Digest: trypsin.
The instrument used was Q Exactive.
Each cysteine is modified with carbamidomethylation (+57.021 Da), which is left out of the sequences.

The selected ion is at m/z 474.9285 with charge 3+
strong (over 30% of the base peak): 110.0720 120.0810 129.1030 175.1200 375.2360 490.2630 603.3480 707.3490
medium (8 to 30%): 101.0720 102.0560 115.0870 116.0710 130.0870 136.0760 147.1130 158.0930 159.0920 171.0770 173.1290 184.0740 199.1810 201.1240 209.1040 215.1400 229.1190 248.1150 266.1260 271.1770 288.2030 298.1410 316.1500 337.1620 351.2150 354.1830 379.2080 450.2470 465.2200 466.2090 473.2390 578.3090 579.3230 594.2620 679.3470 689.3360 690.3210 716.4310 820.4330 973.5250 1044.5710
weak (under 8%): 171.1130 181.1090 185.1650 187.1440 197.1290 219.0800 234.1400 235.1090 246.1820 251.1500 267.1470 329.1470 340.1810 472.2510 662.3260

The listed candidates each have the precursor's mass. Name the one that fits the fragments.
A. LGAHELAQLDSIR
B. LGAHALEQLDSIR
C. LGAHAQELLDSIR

C, peptide LGAHAQELLDSIR.

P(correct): 99%
Ion assignments:
101.07  imm. Q
102.06  imm. E
110.07  imm. H
158.09  y1-NH3
171.11  b2
173.13  int SI-CO
175.12  y1
181.11  int AH-CO
201.12  int SI
209.10  int AH
229.12  int LD
266.13  int GAH
271.18  y2-NH3
288.20  y2
298.14  int LDS-H2O
316.15  int LDS
329.15  int AQE
337.16  int HAQ
351.22  a4
375.24  y3
379.21  b4
450.25  b5
466.21  int HAQE
472.25  y4-H2O
473.24  y4-NH3
490.26  y4
578.31  b6
603.35  y5
689.34  b7-H2O
690.32  b7-NH3
707.35  b7
716.43  y6
820.43  b8
973.53  y8
1044.57  y9